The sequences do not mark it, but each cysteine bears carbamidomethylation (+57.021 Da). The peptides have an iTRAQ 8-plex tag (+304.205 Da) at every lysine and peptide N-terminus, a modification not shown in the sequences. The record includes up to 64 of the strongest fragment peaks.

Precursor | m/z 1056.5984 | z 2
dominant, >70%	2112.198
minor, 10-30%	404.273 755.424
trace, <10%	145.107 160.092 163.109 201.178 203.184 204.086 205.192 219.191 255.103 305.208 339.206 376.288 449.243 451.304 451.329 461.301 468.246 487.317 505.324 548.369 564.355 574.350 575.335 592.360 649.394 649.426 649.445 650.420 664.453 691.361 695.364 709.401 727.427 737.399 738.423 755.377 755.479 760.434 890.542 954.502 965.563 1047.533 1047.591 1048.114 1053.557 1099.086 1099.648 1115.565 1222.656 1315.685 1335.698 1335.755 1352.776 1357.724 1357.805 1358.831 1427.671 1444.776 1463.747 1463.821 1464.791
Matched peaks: 755.424: b4 | 649.426: y3 | 592.360: b3 | 1357.805: y9 | 727.427: a4 | 737.399: b4-H2O | 1335.755: b9 | 1222.656: b8 | 1048.114: prec-NH3++ | 1047.591: prec-H2O++ | 1463.821: b10 | 965.563: b6 | 468.246: internal PLQE | 339.206: internal PLQ | 487.317: b2-H2O | 505.324: b2 | 376.288: a1 | 564.355: a3 | 574.350: b3-H2O
Possible peptides:
1) VTSYPLQELQPTK | 98%
PTMs: only the fixed ones
Molecular formula: C82[13C]14H158N22[15N]2O28
Monoisotopic mass: 2111.2088 Da
Mass error: -12.6 ppm
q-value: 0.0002

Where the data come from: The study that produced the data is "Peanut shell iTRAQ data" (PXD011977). The analysed material came from Arachis hypogaea. Sample conditions: run type: fraction series; material: shell; extract: high-pH reversed-phase peptide fraction; itraq channels: mixed treatment conditions. Digestion of the proteins employed trypsin. The experiment used TripleTOF 5600 as its mass spectrometer.